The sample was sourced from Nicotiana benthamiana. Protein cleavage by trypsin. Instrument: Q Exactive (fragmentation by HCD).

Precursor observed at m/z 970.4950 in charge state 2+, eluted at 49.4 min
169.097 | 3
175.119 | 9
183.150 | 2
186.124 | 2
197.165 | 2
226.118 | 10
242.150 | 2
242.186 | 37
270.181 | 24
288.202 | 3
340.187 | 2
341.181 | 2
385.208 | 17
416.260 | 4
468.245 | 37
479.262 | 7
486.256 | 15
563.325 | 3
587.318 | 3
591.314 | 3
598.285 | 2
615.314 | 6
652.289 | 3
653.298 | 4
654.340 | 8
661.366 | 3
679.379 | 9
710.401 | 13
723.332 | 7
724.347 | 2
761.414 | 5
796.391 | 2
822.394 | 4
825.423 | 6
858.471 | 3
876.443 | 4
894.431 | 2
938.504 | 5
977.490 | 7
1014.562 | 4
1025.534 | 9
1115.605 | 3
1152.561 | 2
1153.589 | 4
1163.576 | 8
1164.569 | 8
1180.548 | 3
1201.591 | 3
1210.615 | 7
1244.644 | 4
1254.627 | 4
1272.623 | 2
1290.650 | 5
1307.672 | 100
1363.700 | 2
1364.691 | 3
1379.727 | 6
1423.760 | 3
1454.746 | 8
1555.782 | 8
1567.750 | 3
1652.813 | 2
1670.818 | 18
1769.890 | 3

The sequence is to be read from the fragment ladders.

The precursor, m/z 970.4950 with charge state 2+, has neutral mass 1938.975 Da.

y ions: C-terminus first, starting mass water plus a proton (19.018):
y1 175.119: +156.101 = R
y2 288.202: +113.083 = L/I
y? 416.260: +128.058 = possibly Q, or A + G
y? 563.325: +147.065 = F
y? 710.401: +147.076 = F
y? 825.423: +115.022 = D
y? 938.504: +113.081 = L/I
y? 1025.534: +87.030 = S
y? 1153.589: +128.055 = Q
y? 1210.615: +57.026 = G
y? 1307.672: +97.057 = P
y? 1454.746: +147.074 = F
y? 1555.782: +101.036 = T
y? 1670.818: +115.036 = D
y? 1769.890: +99.072 = V
Spacing between the final y ion and MH+: 170.09 = L/I with the terminal +57.02

b fragments, read from the N-terminus, starting with one proton (1.007):
b2 270.181: +269.174 = possibly L/I + R
b3 385.208: +115.027 = D
b4 486.256: +101.048 = T
b? 1652.813: +1166.557 = unidentified residues
Remainder from the last b ion to MH+ minus water: 269.16 = unidentified residues

These singly charged ions give only part of the sequence: [+57.0215]-LVDTFPGQSLDFF<128.058>LR. L stands for leucine or isoleucine, which have the same mass.

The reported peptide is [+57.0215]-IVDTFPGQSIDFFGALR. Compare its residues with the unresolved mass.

- GA: calculated 128.059, observed 128.058
Calculated mass 1938.984 Da; observed 1938.975 Da.

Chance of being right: 90%
Assignments:
175.119 y1
288.202 y2
416.260 y4
563.325 y5
710.401 y6
825.423 y7
938.504 y8
1025.534 y9
1153.589 y10
1210.615 y11
1307.672 y12
654.340 y12++
1454.746 y13
1555.782 y14
1670.818 y15
1769.890 y16
270.181 b2
385.208 b3
486.256 b4
1652.813 b15
1290.650 y12-NH3
876.443 y16-H2O++
468.245 b4-H2O
615.314 b5-H2O
242.186 a2
242.150 internal GAL
598.285 internal PGQSID